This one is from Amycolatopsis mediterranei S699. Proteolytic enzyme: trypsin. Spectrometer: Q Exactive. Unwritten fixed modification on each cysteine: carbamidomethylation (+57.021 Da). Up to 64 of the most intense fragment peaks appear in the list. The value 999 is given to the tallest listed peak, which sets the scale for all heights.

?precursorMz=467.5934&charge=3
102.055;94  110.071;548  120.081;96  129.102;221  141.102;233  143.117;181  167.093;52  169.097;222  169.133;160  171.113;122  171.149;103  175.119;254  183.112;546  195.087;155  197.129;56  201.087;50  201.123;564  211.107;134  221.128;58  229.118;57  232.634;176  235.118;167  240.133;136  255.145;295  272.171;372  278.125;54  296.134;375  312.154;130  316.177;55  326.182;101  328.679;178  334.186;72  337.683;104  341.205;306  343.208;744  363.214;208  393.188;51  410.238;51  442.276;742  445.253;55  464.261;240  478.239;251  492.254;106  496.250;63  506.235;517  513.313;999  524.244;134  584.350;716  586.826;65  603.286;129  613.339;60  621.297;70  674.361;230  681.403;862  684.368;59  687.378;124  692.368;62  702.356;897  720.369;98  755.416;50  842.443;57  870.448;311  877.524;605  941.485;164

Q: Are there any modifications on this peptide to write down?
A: No reportable modification.

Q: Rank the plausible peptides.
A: EVTGHPVPAAVAPR - 99%

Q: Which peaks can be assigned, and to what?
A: 513.313: y5, 702.356: b7-H2O, 681.403: y7, 343.208: y3, 442.276: y4, 584.350: y6, 877.524: y9, 201.123: a2, 110.071: imm(H), 506.235: b5-H2O, 296.134: int. TGH, 272.171: y2, 870.448: b9-H2O, 341.205: y7²⁺, 255.145: y2-NH3, 175.119: y1, 141.102: int. PA-CO, 169.097: int. PA, 143.117: int. AV-CO, 235.118: int. HP, 941.485: b10-H2O, 169.133: int. PV-CO, 195.087: int. GH, 240.133: int. PAA, 211.107: b2-H2O, 524.244: b5, 312.154: b3-H2O, 603.286: b6-H2O, 171.113: int. AV, 326.182: y3-NH3, 720.369: b7, 102.055: a1, 334.186: int. HPV, 621.297: b6, 586.826: y12²⁺, 496.250: a5, 692.368: a7, 229.118: b2, 197.129: int. PV, 278.125: int. TGH-H2O, 167.093: int. GH-CO, 410.238: int. PAAVA, 393.188: int. TGHP

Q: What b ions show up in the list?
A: b2, b5, b6 and b7.

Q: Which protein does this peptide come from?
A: UDP-glucose 4-epimerase (RAM_12280, A0A9R0U7S7), residues 269 to 282.